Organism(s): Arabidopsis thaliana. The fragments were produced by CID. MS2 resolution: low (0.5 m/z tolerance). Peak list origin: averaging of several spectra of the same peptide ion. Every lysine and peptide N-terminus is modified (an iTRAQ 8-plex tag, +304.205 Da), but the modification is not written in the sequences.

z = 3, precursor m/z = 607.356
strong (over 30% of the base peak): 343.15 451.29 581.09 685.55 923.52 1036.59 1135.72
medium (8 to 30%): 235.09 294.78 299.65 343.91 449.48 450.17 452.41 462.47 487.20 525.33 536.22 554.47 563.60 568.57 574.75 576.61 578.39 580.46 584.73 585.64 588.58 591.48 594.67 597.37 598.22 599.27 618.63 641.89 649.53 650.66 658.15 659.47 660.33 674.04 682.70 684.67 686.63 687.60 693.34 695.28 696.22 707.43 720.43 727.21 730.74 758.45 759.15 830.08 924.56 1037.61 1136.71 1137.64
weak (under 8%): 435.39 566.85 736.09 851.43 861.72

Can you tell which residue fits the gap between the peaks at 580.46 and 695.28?
Between the peaks lies a gap of 114.82, matching aspartate (D), for which the residue mass is 115.03.

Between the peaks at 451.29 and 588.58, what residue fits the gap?
They sit 137.29 apart, and that matches histidine (H) (residue mass 137.06).

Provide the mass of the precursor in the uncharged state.
Neutral mass: 1819.046 Da; formula: (m/z − 1.00728) × 3.

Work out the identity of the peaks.
451.29,y1 +K
588.58,y2 +H
343.15,y3++ +P
449.48,y5++ +LV
563.60,y7++ +LD
580.46,b2 +FQ
695.28,b3 +D
923.52,b5 +LD
462.47,b5++
1036.59,b6 +L
1135.72,b7 +V
568.57,b7++
685.55,y3 or b9++
696.22,b3 isotope
924.56,b5 isotope
1037.61,b6 isotope
1136.71,b7 isotope

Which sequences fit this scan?
1) FQDLDLVPHK (prob. 99%)

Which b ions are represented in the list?
b2, b3, b5, b6 and b7.

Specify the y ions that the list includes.
y1, y2, y3, y5 and y7.

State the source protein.
NADH dehydrogenase [ubiquinone] 1 alpha subcomplex subunit 9, mitochondrial (At2g20360, Q9SK66), residues 360 to 369.